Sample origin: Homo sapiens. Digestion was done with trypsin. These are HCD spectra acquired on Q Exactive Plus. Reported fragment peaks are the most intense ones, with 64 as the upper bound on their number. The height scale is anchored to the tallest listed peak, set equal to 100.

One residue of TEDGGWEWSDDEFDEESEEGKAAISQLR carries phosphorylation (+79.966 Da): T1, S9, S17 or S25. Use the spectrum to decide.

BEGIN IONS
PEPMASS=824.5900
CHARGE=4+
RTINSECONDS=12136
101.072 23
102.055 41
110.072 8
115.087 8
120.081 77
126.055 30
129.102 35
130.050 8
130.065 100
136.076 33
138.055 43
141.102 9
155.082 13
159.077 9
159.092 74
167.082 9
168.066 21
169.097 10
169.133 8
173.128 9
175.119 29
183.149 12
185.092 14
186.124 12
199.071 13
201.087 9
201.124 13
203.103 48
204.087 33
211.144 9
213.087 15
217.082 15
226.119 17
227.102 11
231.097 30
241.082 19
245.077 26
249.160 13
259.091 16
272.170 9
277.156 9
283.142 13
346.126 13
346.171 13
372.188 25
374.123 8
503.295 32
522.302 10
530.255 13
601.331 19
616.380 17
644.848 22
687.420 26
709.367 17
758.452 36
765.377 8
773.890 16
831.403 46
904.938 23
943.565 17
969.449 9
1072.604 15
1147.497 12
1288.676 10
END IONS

It is S9, and not T1, that fits b2+ at 231.097 and b3+ at 346.126. For y12++ at 644.848, y15++ at 831.403 and y16++ at 904.938, S9 gives a match and placement on S17 gives none. Judged by y4+ at 503.295, y7+ at 758.452 and y15++ at 831.403, the fit is to S9 and not to S25. TEDGGWEWS[Phospho]DDEFDEESEEGKAAISQLR, modified at S9.

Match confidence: very strong, 98%
Peak annotations:
- y1+, 175.12
- y4+, 503.30
- y5+, 616.38
- y6+, 687.42
- y7+, 758.45
- y9+, 943.57
- y10+, 1072.60
- y11++, 601.33
- y12+, 1288.68
- y12++, 644.85
- y13++, 709.37
- y14++, 773.89
- y15++, 831.40
- y16++, 904.94
- y17++, 969.45
- b2+, 231.10
- b3+, 346.13
- y14-NH3++, 765.38
- b2-H2O+, 213.09
- a2+, 203.10
- internal IS-CO, 173.13
- internal GK, 186.12
- internal ES-H2O, 199.07
- internal IS, 201.12
- internal ES, 217.08
- internal EE-H2O, 241.08
- internal ED, 245.08
- internal EE, 259.09
- internal DEE, 374.12
- Imm-Q, 101.07
- Imm-E, 102.06
- Imm-F, 120.08
- Imm-W, 159.09